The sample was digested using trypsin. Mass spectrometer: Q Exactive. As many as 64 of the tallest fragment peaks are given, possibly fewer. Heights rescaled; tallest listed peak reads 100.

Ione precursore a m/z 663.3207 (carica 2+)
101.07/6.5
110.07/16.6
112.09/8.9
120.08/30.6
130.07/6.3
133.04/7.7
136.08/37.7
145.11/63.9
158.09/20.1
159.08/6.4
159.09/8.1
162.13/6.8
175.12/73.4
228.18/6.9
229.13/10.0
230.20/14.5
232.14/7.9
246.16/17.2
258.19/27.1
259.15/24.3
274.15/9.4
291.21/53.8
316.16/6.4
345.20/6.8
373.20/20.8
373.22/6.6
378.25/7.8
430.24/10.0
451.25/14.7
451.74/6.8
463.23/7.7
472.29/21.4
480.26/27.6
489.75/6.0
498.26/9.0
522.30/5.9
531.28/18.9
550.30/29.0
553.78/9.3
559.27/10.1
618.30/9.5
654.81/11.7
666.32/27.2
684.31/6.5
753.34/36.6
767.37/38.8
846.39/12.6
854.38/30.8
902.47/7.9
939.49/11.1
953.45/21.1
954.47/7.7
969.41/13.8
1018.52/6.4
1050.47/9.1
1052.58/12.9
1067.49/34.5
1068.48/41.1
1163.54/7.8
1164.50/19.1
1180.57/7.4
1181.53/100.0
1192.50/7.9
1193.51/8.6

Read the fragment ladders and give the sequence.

Precursor m/z 663.3207, charge 2+, neutral mass 1324.627 Da.

The y ions, taken from the C-terminus, build up from water plus a proton (19.018):
y1 175.12: +156.10 = R
y2 246.16: +71.04 = A
y4 480.26: +234.10 = a mass that would fit A + Y, or F + S, or H + P
y(n) 666.32: +186.06 = a mass that would fit W, or A + D, or E + G
y(n) 767.37: +101.05 = T
y(n) 953.45: +186.08 = W
y(n) 1067.49: +114.04 = N
Spacing between the final y ion and MH+: 258.14 = N with the terminal +144.10

Stepping through the b ions from the N-terminus, beginning from a proton (1.007):
b1 259.15: +258.14 = N with the terminal +144.10
b2 373.20: +114.05 = N
b3 559.27: +186.07 = W
b(n) 846.39: +287.12 = a mass that would fit T + W

Combined: (+144.10)-NNWT[gap 186.06][gap 234.10]AR. These steps give only the mass of each gap.

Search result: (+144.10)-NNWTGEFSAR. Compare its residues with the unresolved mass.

The gap of 186.06 is GE, calculated 186.064.
The gap of 234.10 is FS, calculated 234.100.
Peptide mass: 1324.628 Da (calculated).

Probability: 0.99
Fragment assignments: 175.12 y1; 246.16 y2; 480.26 y4; 666.32 y6; 767.37 y7; 953.45 y8; 1067.49 y9; 259.15 b1; 373.20 b2; 559.27 b3; 846.39 b6; 158.09 y1-NH3; 229.13 y2-NH3; 316.16 y3-NH3; 463.23 y4-NH3; 1050.47 y9-NH3; 345.20 a2; 531.28 a3; 654.81 precursor-NH3++; 112.09 Imm-R-NH3; 120.08 Imm-F; 159.09 Imm-W; 145.11 cleaved tag